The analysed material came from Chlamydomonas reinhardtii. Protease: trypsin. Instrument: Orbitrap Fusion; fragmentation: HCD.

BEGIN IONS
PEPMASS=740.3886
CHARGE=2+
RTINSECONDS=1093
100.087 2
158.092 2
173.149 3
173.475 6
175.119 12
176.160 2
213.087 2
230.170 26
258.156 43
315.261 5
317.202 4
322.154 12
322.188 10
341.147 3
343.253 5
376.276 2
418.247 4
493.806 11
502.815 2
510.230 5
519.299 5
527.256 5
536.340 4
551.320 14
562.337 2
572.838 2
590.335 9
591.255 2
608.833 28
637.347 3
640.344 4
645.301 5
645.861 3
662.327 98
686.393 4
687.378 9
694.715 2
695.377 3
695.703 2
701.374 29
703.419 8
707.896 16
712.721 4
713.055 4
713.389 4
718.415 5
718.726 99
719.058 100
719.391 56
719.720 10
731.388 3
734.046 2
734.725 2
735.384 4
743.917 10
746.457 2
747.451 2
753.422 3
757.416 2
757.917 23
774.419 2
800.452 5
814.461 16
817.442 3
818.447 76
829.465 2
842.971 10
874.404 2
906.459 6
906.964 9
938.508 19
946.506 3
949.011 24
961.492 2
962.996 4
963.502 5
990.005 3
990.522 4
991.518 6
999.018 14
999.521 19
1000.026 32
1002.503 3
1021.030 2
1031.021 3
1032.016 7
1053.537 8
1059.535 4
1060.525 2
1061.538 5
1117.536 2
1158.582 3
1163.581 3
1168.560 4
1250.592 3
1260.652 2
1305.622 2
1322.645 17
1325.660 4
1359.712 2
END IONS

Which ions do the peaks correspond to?
y1-NH3: 158.092
y1: 175.119
whole tag: 230.170
b1: 317.202
y2: 322.188
internal PNE: 341.147
b2: 418.247
b3: 519.299
a4: 562.337
b4: 590.335
y5-NH3: 645.301
y5: 662.327
b5: 703.419
precursor-H2O^2+: 731.388
b6: 818.447
b9: 1158.582
y10: 1163.581

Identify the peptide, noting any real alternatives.
[+229.1629]-STTALDPNEFR, 0.99